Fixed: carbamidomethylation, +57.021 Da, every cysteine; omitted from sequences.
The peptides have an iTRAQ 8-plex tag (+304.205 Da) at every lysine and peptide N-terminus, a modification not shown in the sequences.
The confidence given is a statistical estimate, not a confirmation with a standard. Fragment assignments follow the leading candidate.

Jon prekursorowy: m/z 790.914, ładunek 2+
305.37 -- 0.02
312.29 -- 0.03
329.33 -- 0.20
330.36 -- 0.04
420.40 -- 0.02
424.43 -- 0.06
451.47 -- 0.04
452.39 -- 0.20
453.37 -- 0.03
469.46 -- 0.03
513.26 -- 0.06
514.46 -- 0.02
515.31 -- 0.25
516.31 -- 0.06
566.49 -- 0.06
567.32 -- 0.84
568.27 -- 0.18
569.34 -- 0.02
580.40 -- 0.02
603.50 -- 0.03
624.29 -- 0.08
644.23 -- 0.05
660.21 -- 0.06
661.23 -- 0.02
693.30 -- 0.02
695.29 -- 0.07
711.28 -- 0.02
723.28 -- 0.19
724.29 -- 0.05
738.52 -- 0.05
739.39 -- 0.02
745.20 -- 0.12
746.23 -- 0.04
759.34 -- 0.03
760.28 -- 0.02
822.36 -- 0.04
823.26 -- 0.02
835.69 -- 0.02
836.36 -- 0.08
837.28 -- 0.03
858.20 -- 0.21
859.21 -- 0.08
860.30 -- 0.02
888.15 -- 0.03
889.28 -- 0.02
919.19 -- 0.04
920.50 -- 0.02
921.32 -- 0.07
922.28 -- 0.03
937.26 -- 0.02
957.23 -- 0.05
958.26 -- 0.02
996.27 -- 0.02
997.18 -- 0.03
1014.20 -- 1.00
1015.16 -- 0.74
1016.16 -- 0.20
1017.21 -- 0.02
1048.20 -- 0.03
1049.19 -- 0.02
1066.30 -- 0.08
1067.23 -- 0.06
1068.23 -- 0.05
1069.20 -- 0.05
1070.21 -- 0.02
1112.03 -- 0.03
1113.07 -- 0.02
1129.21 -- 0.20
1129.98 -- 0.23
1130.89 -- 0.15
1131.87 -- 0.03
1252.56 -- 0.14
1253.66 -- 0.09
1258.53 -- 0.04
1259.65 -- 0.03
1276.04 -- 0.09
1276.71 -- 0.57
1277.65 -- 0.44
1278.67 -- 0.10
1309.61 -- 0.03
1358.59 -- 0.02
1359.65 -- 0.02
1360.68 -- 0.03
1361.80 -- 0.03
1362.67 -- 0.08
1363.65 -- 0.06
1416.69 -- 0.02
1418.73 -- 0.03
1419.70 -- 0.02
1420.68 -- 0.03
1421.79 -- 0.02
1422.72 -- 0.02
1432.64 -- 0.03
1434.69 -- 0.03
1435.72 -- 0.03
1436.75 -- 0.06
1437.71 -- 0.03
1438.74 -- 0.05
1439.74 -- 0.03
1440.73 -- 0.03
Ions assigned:
ion	m/z
y3	329.33
b1	452.39
b1 isotope	453.37
y5	515.31
y5 isotope	516.31
b2	567.32
b2 isotope	568.27
b3	624.29
y6	644.23
a4	695.29
b4	723.28
b4 isotope	724.29
y7	745.20
y7 isotope	746.23
b5	836.36
b5 isotope	837.28
y8	858.20
y8 isotope	859.21
y10	1014.20
y10 isotope	1015.16
y11	1129.21
b9	1252.56
b9 isotope	1253.66
b10	1309.61
Possible peptides:
- FDGVLTEGEGPR, probability 99%
Explained intensity: 55%
Cleavages seen: 9 of 11
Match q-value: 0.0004
Neutral mass: 1579.813 Da

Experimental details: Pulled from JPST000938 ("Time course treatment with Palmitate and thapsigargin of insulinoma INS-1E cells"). The analysed material came from Rattus rattus. Proteolysis: trypsin. The mass spectrometer used was LTQ Orbitrap Velos, with CID as the fragmentation method. The fragment scans are low resolution (about ±0.5 m/z).